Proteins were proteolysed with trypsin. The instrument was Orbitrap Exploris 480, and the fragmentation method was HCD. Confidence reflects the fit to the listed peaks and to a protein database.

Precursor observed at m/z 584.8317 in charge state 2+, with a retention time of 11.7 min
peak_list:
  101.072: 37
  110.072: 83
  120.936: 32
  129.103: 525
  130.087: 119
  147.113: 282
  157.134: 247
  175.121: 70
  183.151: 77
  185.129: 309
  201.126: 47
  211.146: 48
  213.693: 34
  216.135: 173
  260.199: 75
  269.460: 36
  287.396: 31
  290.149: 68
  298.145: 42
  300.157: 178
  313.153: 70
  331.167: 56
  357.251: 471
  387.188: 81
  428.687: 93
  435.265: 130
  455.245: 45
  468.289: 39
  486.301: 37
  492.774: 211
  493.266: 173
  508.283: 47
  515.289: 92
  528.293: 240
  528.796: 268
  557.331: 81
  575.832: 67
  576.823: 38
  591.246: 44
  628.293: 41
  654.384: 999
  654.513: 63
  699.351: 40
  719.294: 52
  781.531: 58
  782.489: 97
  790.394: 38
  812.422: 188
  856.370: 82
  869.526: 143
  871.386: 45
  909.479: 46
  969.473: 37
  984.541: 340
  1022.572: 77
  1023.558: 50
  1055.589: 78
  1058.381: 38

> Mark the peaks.
147.113	y1
260.199	y2
357.251	y3
486.301	y4
557.331	y5
654.384	y6
782.489	y7
869.526	y8
435.265	y8(2+)
984.541	y9
492.774	y9(2+)
1055.589	y10
528.293	y10(2+)
185.129	b2
300.157	b3
387.188	b4
515.289	b5
812.422	b8
909.479	b9
455.245	b9(2+)
1022.572	b10
129.103	y1-18
130.087	y1-17
468.289	y4-18
157.134	a2
575.832	parent-18(2+)
183.151	int PL-28
211.146	int PL
216.135	int SK
508.283	int PAEPL
528.796	y10(2+) M+1

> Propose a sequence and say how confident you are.
1. LADSKPAEPLK 90%

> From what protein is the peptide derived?
Serine acetyltransferase (SAMN02745219_01609, A0A1M6G3C2, Desulfofundulus thermosubterraneus), residues 219 to 229.

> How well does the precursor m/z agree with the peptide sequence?
Since the calculated m/z is 584.8322, the error works out to -0.9 ppm.